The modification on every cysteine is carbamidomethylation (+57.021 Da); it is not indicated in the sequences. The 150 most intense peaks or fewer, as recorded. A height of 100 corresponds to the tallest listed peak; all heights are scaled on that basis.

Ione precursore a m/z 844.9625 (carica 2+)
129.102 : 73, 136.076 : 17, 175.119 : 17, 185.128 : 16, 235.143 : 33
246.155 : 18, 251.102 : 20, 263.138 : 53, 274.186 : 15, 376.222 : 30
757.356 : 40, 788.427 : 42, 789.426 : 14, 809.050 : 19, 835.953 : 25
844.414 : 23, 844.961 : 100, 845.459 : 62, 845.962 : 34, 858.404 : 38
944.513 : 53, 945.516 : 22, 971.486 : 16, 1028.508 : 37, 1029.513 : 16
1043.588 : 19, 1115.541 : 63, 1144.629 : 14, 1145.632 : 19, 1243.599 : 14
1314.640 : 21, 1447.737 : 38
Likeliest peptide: KITSDTVGVGLTNEVR
Reliability: 0.90
Chemical formula: C71H125N21O26
Explained intensity: 46%
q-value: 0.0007
Order taken from the database: K1-I2, T3-D5, G8-V9, G10-E14
Peaks accounted for: 175.119 [y1], 274.186 [y2], 788.427 [y7], 944.513 [y9], 1043.588 [y10], 1144.629 [y11], 1447.737 [y14], 835.953 [parent-H2O^2], 844.961 [parent^2], 789.426 [y7+i], 845.459 [parent^2+i], 845.962 [parent^2+2i], 945.516 [y9+i], 1145.632 [y11+i]
Likely co-fragmented peptide: VYLAQSGLTGANGPDAR/2 at m/z 845.43, with 246.155 [y2], 263.138 [b2], 376.222 [b3], 757.356 [y8], 858.404 [y9], 971.486 [y10], 1028.508 [y11], 1115.541 [y12], 1243.599 [y13], 1314.640 [y14]

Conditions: Conditions of this sample: material: biological traces on historical clothing; extract: SDS-PAGE single band, trypsin digest. The digesting enzyme was trypsin. Data were collected on Orbitrap Astral.